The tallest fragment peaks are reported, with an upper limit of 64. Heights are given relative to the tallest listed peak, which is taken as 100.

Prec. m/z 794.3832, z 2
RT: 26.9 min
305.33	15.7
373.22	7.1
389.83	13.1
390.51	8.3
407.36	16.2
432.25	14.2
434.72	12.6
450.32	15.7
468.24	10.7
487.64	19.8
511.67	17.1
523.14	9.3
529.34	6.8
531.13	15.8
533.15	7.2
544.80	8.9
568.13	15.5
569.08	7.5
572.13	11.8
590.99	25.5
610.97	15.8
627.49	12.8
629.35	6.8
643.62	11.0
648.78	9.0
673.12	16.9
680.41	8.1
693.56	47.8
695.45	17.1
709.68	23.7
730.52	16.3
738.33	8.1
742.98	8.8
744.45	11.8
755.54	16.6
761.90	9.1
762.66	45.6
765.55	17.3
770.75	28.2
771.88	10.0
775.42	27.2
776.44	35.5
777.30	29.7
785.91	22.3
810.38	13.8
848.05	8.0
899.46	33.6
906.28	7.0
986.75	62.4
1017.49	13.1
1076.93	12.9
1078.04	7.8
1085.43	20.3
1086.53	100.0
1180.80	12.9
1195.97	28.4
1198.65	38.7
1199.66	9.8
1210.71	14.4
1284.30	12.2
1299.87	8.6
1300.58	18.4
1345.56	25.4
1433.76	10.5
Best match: NQFIVSHSENQER
Estimated probability: 99%
Modifications: none | Calculated mass: 1586.7437 Da | Explained intensity: 25% | Bond coverage: 7 of 12 | Stretches of unproven order: N1-Q2, S8-N10, Q11-R13
Explained peaks: y8 986.75, y6 762.66, y10 1198.65, y7 899.46, y11 1345.56, y9 1085.43, y7++ 450.32, y3 432.25, y6-H2O 744.45, y10 isotope 1199.66, b3-NH3 373.22, y4-NH3 529.34

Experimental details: The sample was sourced from Homo sapiens. The sample: strain: ABC-1; material: cells; health: lung adenocarcinoma. The sample was digested using trypsin. Instrument: LTQ Orbitrap (fragmentation by CID). The fragment scans are low resolution (about ±0.5 m/z).